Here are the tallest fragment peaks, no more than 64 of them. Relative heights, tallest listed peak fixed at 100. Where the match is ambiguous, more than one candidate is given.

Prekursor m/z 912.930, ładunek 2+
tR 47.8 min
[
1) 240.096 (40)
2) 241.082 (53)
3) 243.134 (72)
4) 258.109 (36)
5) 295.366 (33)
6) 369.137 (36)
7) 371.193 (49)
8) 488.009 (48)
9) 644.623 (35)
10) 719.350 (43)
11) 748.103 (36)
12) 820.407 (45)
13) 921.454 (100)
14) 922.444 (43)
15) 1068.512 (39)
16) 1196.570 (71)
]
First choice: LEQEEGAFTTGDLASEK 90%
Modifications: none
Share of listed intensity explained: 63%
Bonds covered: 7 of 16
Matched peaks: 719.350: y7 | 820.407: y8 | 921.454: y9 | 1068.512: y10 | 1196.570: y12 | 243.134: b2 | 371.193: b3 | 240.096: int(EQ-H2O) | 258.109: int(EQ)

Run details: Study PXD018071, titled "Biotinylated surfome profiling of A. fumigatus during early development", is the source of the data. Material from Aspergillus fumigatus CEA10 was analysed. Peptides were produced with trypsin as the protease. MS used: Q Exactive HF.